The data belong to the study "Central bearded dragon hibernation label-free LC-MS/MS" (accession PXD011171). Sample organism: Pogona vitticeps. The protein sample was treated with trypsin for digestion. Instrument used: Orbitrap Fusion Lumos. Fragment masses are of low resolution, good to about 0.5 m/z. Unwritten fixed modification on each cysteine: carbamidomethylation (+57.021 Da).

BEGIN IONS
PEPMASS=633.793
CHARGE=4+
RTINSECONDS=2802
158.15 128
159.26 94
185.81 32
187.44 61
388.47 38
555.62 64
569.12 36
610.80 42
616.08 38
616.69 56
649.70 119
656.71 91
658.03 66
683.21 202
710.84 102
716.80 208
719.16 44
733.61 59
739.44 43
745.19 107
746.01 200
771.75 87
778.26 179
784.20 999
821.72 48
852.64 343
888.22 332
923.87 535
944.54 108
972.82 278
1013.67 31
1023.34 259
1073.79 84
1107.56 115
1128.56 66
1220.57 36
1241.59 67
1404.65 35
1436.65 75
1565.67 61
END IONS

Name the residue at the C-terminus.
Arginine (R).

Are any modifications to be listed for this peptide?
No modifications to list.

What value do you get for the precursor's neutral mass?
(m/z − 1.00728) × 4 = 2531.143 Da.

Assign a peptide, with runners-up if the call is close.
ALDSTTVAAHESEIYCKTCYGR (confidence 99%)

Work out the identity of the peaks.
158.15  y1-NH3
610.80  y9^2
616.08  y15^3
656.71  b13^2 or y5
719.16  y11^2
745.19  y19^3
944.54  y7
972.82  y16^2
1023.34  y17^2
1073.79  y18^2
1107.56  y8
1220.57  y9
1436.65  y11
1565.67  y12

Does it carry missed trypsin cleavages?
1 (after K17).

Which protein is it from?
Cysteine and glycine-rich protein 3 (CSRP3, A0A6J0SQ70), residues 43 to 64.

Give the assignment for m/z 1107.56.
m/z 1107.56 = y8; the last 8 residues (YCKTCYGR), charge 1+.

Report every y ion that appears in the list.
y7, y8, y9, y11, y12, y15, y16, y17, y18 and y19.